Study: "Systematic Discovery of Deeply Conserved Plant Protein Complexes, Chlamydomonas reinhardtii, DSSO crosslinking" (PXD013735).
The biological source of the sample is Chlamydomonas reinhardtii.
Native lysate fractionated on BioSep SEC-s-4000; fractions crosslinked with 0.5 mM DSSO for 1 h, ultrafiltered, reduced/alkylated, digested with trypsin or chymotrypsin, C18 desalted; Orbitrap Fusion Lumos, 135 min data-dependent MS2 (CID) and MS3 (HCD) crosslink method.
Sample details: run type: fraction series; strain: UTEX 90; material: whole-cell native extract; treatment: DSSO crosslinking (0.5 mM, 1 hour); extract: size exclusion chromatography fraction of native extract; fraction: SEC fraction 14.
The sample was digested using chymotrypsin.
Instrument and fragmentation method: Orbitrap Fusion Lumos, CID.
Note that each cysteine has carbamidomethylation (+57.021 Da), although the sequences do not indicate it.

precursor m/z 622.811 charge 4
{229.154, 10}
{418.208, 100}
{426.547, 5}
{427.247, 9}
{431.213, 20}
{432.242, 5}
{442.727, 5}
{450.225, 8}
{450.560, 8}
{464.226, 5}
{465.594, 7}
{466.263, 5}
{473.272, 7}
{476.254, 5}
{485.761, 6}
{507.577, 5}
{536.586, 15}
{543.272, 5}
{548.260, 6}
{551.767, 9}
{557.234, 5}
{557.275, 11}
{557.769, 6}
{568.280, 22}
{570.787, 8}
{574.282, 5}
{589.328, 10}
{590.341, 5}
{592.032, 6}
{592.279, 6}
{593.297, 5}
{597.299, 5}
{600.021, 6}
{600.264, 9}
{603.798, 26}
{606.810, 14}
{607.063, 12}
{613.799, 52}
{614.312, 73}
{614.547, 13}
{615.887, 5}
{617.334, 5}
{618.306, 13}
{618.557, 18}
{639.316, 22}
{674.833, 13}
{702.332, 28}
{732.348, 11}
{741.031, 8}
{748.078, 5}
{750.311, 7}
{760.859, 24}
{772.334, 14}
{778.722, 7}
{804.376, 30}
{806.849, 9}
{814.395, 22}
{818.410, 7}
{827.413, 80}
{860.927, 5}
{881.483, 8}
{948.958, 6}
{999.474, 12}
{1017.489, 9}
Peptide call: GPLERGGTLSGDAAAGKDAGDKARAM[+15.9949] - 0.99
PTMs: oxidation on M26 | Monoisotopic mass: 2487.2136 Da | Explained intensity: 54% | Backbone bonds with an ion: 13 of 25 | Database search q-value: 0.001 | Neutral mass: 2487.215 Da | Peptide ends: one end was not made by the enzyme
Matched peaks:
{229.154, 10} = ?
{418.208, 100} = y8(2+)
{426.547, 5} = y13(3+)
{427.247, 9} = ?
{431.213, 20} = ?
{432.242, 5} = b9-H2O(2+)
{442.727, 5} = ?
{450.225, 8} = y14(3+)
{450.560, 8} = y14(3+) 13C
{464.226, 5} = y4
{465.594, 7} = ?
{466.263, 5} = ?
{473.272, 7} = ?
{476.254, 5} = ?
{485.761, 6} = ?
{507.577, 5} = y16(3+)
{536.586, 15} = y17(3+)
{543.272, 5} = ?
{548.260, 6} = ?
{551.767, 9} = ?
{557.234, 5} = ?
{557.275, 11} = ?
{557.769, 6} = ?
{568.280, 22} = y11(2+)
{570.787, 8} = b12(2+)
{574.282, 5} = y18(3+)
{589.328, 10} = ?
{590.341, 5} = ?
{592.032, 6} = ?
{592.279, 6} = ?
{593.297, 5} = ?
{597.299, 5} = b13-H2O(2+)
{600.021, 6} = ?
{600.264, 9} = ?
{603.798, 26} = y12(2+)
{606.810, 14} = parent-CH4SO(4+)
{607.063, 12} = parent-CH4SO(4+) 13C
{613.799, 52} = ?
{614.312, 73} = ?
{614.547, 13} = ?
{615.887, 5} = ?
{617.334, 5} = ?
{618.306, 13} = parent-H2O(4+)
{618.557, 18} = parent-NH3(4+)
{639.316, 22} = y13(2+)
{674.833, 13} = y14(2+)
{702.332, 28} = ?
{732.348, 11} = y15(2+)
{741.031, 8} = y23(3+)
{748.078, 5} = ?
{750.311, 7} = ?
{760.859, 24} = y16(2+)
{772.334, 14} = ?
{778.722, 7} = y24(3+)
{804.376, 30} = y17(2+)
{806.849, 9} = ?
{814.395, 22} = ?
{818.410, 7} = b18-H2O(2+)
{827.413, 80} = b18(2+)
{860.927, 5} = ?
{881.483, 8} = b9
{948.958, 6} = b21(2+)
{999.474, 12} = ?
{1017.489, 9} = ?